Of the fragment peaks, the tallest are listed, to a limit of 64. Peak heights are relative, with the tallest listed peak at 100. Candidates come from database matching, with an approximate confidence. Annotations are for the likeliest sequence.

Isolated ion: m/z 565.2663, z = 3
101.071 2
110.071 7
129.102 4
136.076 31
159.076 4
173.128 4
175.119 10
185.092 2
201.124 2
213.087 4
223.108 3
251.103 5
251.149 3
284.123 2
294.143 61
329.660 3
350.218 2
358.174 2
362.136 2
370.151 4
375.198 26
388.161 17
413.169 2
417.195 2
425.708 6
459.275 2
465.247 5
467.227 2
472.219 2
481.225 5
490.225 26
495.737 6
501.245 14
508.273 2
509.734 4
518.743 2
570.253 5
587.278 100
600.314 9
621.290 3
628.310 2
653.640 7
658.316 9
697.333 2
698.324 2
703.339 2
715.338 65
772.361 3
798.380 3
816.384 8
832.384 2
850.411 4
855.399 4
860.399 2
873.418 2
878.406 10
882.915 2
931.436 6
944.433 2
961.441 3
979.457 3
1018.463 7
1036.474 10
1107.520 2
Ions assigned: [(175.119, "y1 +R"), (375.198, "y3 +AE"), (490.225, "y4 +D"), (587.278, "y5 +P"), (294.143, "y5^2+"), (658.316, "y6 +A"), (329.660, "y6^2+"), (816.384, "y8 +TG"), (251.103, "b2 +SY"), (388.161, "b3 +H"), (501.245, "b4 +L"), (600.314, "b5 +V"), (715.338, "b6 +D"), (358.174, "b6^2+"), (878.406, "b7 +Y"), (979.457, "b8 +T"), (1036.474, "b9 +G"), (518.743, "b9^2+"), (472.219, "y4-18"), (570.253, "y5-17"), (798.380, "y8-18"), (370.151, "b3-18"), (697.333, "b6-18"), (860.399, "b7-18"), (961.441, "b8-18"), (481.225, "b8-18^2+"), (1018.463, "b9-18"), (509.734, "b9-18^2+"), (223.108, "a2"), (850.411, "a7"), (159.076, "int. TG"), (185.092, "int. PD-28"), (213.087, "int. PD"), (251.149, "int. HL"), (284.123, "int. APD"), (350.218, "int. HLV"), (413.169, "int. PDAE"), (465.247, "int. HLVD"), (110.071, "imm H"), (136.076, "imm Y")]
Possible sequences: {"SYHLVDYTGAPDAER": 0.99}
Elemental formula: C74H108N20O26
Monoisotopic mass: 1692.7744 Da
Error: +1.6 ppm
Bond coverage: 12 of 14
Source protein: Pyruvate flavodoxin/ferredoxin oxidoreductase domain protein (Amuc_0799, B2UQ98)
Protein positions: 261-275
Taxon: Akkermansia muciniphila
Precursor neutral mass: 1692.777 Da
Residues the ladder does not order: S1-Y2, A13-E14

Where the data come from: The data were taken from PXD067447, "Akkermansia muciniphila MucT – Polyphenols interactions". The sample originates from Akkermansia muciniphila ATCC BAA-835. The digest was prepared with trypsin. Setup: Orbitrap Exploris 480, HCD.